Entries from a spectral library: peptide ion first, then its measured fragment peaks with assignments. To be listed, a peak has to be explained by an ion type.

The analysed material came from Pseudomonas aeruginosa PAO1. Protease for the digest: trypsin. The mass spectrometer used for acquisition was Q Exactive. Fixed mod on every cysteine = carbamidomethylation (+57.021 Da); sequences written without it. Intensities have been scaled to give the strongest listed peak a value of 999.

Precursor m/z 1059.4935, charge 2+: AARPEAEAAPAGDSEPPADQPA
187.108 377 <y2>
266.150 18 <PPA internal>
297.156 69 <y3-H2O>
298.140 19 <y3-NH3>
299.183 31 <b3>
315.167 24 <y3>
381.177 162 <PPAD internal>
412.183 45 <y4-H2O>
509.236 302 <PPADQ internal>
525.277 24 <b5>
598.281 30 <y6>
677.325 21 <y7-H2O>
678.314 30 <y7-NH3>
695.337 751 <y7>
725.353 72 <b7>
796.388 89 <b8>
839.436 77 <a9>
867.433 469 <b9>
966.444 96 <b20²⁺>
1035.521 76 <b11>
1065.457 73 <y11-H2O>
1092.548 25 <b12>
1207.576 145 <b13>
1251.564 100 <y13>
1294.608 56 <b14>
1395.653 169 <a15>
1405.639 52 <b15-H2O>
1423.647 999 <b15>
1520.694 22 <b16>
1688.785 89 <b18>
1803.821 209 <b19>
1931.878 276 <b20>
P(correct): 0.99

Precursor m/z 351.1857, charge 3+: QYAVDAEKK
84.045 999 <imm(E-H2O)>
84.081 347 <imm(K-NH3)>
88.040 331 <imm(D)>
102.055 216 <imm(E)>
129.102 837 <y1-H2O>
136.076 749 <imm(Y)>
147.113 211 <y1>
238.147 276 <y4²⁺>
275.207 219 <y2>
295.661 150 <y5²⁺>
345.155 281 <b3-H2O>
345.191 151 <y6²⁺>
380.714 185 <y7²⁺>
444.223 206 <b4-H2O>
475.287 244 <y4>
559.249 156 <b5-H2O>
590.315 695 <y5>
P(correct): 0.99

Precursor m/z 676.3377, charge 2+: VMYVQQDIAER
101.071 57 <imm(Q)>
104.053 57 <imm(M)>
136.076 478 <imm(Y)>
175.119 179 <y1>
203.121 765 <a2>
228.134 150 <VQ internal>
231.116 722 <b2>
235.144 341 <YV-CO internal>
263.139 127 <YV internal>
267.115 111 <MY-CO internal>
295.111 107 <MY internal>
304.161 59 <y2>
375.198 210 <y3>
391.197 70 <YVQ internal>
394.179 467 <b3>
421.211 143 <y7-H2O²⁺>
430.217 70 <y7²⁺>
488.282 196 <y4>
603.309 245 <y5>
731.368 440 <y6>
841.419 96 <y7-H2O>
842.402 202 <y7-NH3>
859.426 999 <y7>
958.494 681 <y8>
1104.532 54 <y9-NH3>
1121.557 769 <y9>
1252.598 57 <y10>
P(correct): 0.99

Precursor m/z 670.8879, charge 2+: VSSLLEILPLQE
101.071 205 <imm(Q)>
148.060 201 <y1>
183.149 237 <LP-CO internal>
187.107 113 <b2>
201.124 117 <SL internal>
211.144 320 <LP internal>
242.149 208 <LQ internal>
243.133 112 <LE internal>
256.129 157 <b3-H2O>
258.108 504 <y2-H2O>
259.091 445 <y2-NH3>
276.118 444 <y2>
288.154 119 <SSL internal>
339.201 596 <PLQ internal>
356.217 132 <LLE internal>
401.238 140 <SSLL internal>
469.228 197 <y4-NH3>
486.254 999 <y4>
599.338 489 <y5>
611.336 110 <b6-H2O>
629.351 244 <b6>
742.433 180 <b7>
P(correct): 0.99

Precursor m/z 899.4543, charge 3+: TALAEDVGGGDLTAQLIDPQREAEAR
185.128 67 <AL internal>
226.117 24 <PQ internal>
246.156 107 <y2>
268.162 19 <b3-H2O>
286.176 246 <b3>
316.113 30 <AED internal>
357.212 98 <b4>
429.197 64 <LAED internal>
468.246 19 <b5-H2O>
478.749 87 <y8²⁺>
536.266 20 <y9²⁺>
583.273 30 <b6-H2O>
601.284 96 <b6>
682.335 25 <b7-H2O>
711.336 19 <PQREAE internal>
748.900 29 <y13²⁺>
855.951 162 <y15²⁺>
941.982 82 <y17²⁺>
956.490 452 <y8>
970.494 180 <y18²⁺>
999.005 999 <y19²⁺>
1048.544 249 <y20²⁺>
1106.056 325 <y21²⁺>
1161.573 31 <b23²⁺>
1162.056 26 <y22-NH3²⁺>
1170.571 269 <y22²⁺>
1206.094 278 <y23²⁺>
1262.627 31 <y24²⁺>
P(correct): 0.99